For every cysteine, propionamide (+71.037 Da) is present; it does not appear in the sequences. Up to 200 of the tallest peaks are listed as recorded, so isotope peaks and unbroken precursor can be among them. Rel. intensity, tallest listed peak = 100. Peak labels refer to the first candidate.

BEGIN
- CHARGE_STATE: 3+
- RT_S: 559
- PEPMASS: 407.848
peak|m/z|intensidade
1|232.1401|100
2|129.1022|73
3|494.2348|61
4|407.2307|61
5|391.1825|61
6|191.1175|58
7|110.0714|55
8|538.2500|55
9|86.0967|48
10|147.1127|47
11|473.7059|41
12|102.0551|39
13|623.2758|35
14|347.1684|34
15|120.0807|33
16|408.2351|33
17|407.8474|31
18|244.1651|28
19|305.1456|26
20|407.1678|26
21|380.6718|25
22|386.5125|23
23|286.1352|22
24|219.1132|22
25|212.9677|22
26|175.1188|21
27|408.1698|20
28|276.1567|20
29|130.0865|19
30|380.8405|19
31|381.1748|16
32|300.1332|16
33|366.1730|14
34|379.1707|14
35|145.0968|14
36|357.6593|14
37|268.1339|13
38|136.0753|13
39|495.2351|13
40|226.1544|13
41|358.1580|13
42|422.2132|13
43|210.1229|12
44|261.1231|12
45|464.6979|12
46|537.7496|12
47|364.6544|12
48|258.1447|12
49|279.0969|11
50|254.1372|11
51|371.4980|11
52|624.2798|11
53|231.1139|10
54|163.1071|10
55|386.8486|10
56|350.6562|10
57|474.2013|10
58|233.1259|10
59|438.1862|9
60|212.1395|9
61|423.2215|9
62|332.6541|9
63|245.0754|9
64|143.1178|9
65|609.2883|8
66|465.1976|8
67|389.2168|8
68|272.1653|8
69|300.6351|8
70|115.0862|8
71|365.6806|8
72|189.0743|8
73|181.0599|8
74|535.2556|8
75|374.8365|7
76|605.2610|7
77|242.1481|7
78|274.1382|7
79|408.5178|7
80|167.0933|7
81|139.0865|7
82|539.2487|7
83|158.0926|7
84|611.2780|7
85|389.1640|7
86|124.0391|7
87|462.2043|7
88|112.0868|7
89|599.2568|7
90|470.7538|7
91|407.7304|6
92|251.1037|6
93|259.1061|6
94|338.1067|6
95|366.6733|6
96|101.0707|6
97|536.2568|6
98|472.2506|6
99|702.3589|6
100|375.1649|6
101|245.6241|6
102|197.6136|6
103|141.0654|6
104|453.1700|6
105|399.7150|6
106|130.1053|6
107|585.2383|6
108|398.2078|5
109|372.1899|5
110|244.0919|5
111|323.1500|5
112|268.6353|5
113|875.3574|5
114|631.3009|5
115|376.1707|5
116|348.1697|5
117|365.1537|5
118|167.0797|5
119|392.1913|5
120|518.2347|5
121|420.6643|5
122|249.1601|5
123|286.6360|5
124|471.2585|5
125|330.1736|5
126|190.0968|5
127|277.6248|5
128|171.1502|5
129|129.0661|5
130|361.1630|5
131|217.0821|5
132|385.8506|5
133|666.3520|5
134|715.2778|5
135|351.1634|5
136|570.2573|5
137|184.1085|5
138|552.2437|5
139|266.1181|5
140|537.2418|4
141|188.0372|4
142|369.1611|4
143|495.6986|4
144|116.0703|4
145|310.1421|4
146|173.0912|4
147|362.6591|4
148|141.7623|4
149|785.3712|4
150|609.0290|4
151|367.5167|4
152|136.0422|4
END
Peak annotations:
  175.1188 y1 +R
  232.1401 y2 +G
  494.2348 y4 +FD
  623.2758 y5 +E
  380.6718 y6^2 +H
  473.7059 y8^2 +AD
  537.7496 y9^2 +K
  462.2043 b4
  599.2568 b5 +H
  300.1332 b5^2
  364.6544 b6^2 +E
  438.1862 b7^2 +F
  495.6986 b8^2 +D
  158.0926 y1-17
  605.2610 y5-18
  464.6979 y8-18^2
  212.1395 b2-64
  386.5125 precursor-64^3
  407.8474 precursor^3
  453.1700 int ADHE
  102.0551 imm. E
  110.0714 imm. H
  112.0868 imm. R-17
  120.0807 imm. F
  300.6351 b5^2 13C
  365.1537 b6^2 13C
  381.1748 y6^2 13C
  386.8486 precursor-64^3 13C
  465.1976 y8-18^2 13C
  495.2351 y4 13C
  624.2798 y5 13C
Plausible peptides:
- M[Oxidation]KADHEFDGR - 99%
Modifications: oxidation on M1
Elemental formula: C50H76N16O18S
Monoisotopic mass: 1220.5244 Da
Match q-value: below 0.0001
Organism: Bos taurus

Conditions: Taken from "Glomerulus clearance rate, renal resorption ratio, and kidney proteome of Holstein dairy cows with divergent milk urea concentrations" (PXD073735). Sample origin: Bos taurus. Sample conditions: strain: German Holstein; material: kidney cortex and medulla; medium: total mixed ration, 15% crude protein. The protease here was trypsin. Acquisition was done on Q Exactive HF.